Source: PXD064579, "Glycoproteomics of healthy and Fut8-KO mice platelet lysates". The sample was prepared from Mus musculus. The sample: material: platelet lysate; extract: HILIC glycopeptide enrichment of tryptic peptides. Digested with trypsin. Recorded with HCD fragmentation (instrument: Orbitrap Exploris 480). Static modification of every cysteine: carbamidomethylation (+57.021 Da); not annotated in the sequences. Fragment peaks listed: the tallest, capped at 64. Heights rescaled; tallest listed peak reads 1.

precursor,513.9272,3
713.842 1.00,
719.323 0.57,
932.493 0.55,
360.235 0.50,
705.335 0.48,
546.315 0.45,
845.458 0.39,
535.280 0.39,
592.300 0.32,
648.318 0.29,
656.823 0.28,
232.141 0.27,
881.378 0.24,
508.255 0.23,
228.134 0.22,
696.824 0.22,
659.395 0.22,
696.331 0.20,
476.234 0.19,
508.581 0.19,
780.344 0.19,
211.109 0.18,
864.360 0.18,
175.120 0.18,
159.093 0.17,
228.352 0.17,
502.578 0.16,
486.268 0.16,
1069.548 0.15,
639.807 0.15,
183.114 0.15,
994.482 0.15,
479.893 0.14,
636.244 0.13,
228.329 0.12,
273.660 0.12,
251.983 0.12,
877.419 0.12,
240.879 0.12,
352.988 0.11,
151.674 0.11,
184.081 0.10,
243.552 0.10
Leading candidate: LNENHSGELWKGR
Probability: 0.99
Close rivals: none
Modifications: none
Molecular formula: C66H102N22O21
Calculated mass: 1538.7590 Da
Precursor mass error: +0.5 ppm
Intensity explained: 67%
Observed mass: 1538.760 Da
Ions assigned:
m/z 159.09: Imm-W
m/z 175.12: y1
m/z 211.11: b2-NH3
m/z 228.13: b2
m/z 232.14: y2
m/z 273.66: y4^2
m/z 360.24: y3
m/z 476.23: y12^3
m/z 508.26: prec-NH3^3
m/z 535.28: y9^2
m/z 546.32: y4
m/z 592.30: y10^2
m/z 648.32: y11-NH3^2
m/z 656.82: y11^2
m/z 659.40: y5
m/z 705.34: y12-NH3^2
m/z 713.84: y12^2
m/z 845.46: y7
m/z 864.36: b8-NH3
m/z 881.38: b8
m/z 932.49: y8
m/z 1069.55: y9